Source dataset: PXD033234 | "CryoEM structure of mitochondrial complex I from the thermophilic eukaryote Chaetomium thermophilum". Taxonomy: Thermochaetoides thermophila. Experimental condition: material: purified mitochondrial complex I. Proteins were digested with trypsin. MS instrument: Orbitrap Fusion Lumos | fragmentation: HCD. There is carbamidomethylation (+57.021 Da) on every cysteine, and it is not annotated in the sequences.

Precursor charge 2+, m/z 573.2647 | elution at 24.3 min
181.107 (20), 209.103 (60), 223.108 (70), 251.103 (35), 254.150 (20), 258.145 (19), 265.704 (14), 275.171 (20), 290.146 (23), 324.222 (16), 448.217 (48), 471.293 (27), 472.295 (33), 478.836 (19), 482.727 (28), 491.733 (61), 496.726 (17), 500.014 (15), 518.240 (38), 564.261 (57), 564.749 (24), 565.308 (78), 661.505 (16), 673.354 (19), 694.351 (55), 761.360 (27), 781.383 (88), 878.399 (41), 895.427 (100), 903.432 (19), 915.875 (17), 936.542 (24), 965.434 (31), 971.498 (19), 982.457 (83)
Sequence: YSNSEFKDR (99%)
Calculated monoisotopic mass: 1144.5149 Da; Share of listed intensity explained: 64%; Backbone bonds with an ion: 6 of 8; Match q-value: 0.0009; Protein match: Protein disulfide-isomerase (CTHT_0067360, G0SGS2); Position in protein: 402-410; Precursor neutral mass: 1144.515 Da
Peak annotations: y7 895.427, y6 781.383, y8 982.457, y4 565.308, a2 223.108, y8 2+ 491.733, parent-H2O 2+ 564.261, y5 694.351, y7 2+ 448.217, y7-NH3 878.399, b2 251.103, y8-NH3 965.434, y8-H2O 2+ 482.727, parent-NH3 2+ 564.749, y2 290.146